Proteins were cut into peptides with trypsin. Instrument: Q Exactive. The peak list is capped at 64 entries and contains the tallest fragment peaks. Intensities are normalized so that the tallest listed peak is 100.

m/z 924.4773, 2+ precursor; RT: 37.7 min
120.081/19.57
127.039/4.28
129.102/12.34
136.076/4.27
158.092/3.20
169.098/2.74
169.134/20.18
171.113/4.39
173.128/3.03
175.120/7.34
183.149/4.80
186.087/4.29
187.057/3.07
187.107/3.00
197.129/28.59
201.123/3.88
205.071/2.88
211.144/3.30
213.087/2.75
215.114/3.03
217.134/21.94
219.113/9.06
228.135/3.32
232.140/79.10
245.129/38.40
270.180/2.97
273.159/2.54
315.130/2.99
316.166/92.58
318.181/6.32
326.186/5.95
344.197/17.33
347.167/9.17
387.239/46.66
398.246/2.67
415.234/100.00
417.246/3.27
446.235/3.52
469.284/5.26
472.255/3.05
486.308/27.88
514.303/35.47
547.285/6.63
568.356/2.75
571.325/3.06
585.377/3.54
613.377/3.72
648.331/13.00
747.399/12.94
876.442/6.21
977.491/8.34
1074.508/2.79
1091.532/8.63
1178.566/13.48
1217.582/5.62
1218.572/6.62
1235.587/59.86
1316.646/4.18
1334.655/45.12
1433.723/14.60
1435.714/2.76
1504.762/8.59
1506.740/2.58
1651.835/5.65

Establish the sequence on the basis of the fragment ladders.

Neutral precursor mass: 1846.940 Da, from m/z 924.4773 at charge 2+.

Here is the y series, read from the C-terminus and starting from water plus a proton (19.018):
y1 175.120: +156.102 = R
y2 232.140: +57.020 = G
y3 347.167: +115.027 = D
y4 446.235: +99.068 = V
y5 547.285: +101.050 = T
y6 648.331: +101.046 = T
y7 747.399: +99.068 = V
y8 876.442: +129.043 = E
y9 977.491: +101.049 = T
y10 1091.532: +114.041 = N
y11 1178.566: +87.034 = S
y12 1235.587: +57.021 = G
y13 1334.655: +99.068 = V
y14 1433.723: +99.068 = V
y15 1504.762: +71.039 = A
y16 1651.835: +147.073 = F
The whole peptide (MH+) lies 196.11 above the last y ion, matching a gap (could be P + V, in either order)

b ladder from the N-terminus, baseline proton = 1.007:
b2 197.129: +196.122 = a gap (could be P + V, in either order)
b3 344.197: +147.068 = F
b4 415.234: +71.037 = A
b5 514.303: +99.069 = V
b6 613.377: +99.074 = V

Partial sequence: <196.122>FAVVGSNTEVTTVDGR.

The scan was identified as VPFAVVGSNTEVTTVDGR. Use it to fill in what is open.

VP weighs 196.121, for the gap of 196.122.
Calculated mass 1846.942 Da; observed 1846.940 Da.

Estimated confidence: 0.99
Fragment matches: 415.234 = b4+; 316.166 = int PFA; 232.140 = y2+; 1235.587 = y12+; 387.239 = a4+; 1334.655 = y13+; 245.129 = int PF; 514.303 = b5+; 197.129 = b2+; 486.308 = a5+; 217.134 = int PF-CO; 169.134 = a2+; 120.081 = imm F; 344.197 = b3+; 1433.723 = y14+; 1178.566 = y11+; 648.331 = y6+; 747.399 = y7+; 347.167 = y3+; 219.113 = int FA; 1091.532 = y10+; 1504.762 = y15+; 977.491 = y9+; 175.120 = y1+; 547.285 = y5+; 318.181 = int FAV; 876.442 = y8+; 326.186 = b3-H2O+; 1651.835 = y16+; 1217.582 = y12-H2O+; 171.113 = int AV; 1316.646 = y13-H2O+; 201.123 = int VT; 613.377 = b6+; 585.377 = a6+; 446.235 = y4+; 417.246 = int FAVV; 158.092 = y1-NH3+; 571.325 = int PFAVVG; 215.114 = y2-NH3+; 173.128 = int VT-CO; 270.180 = int AVV; 1074.508 = y10-NH3+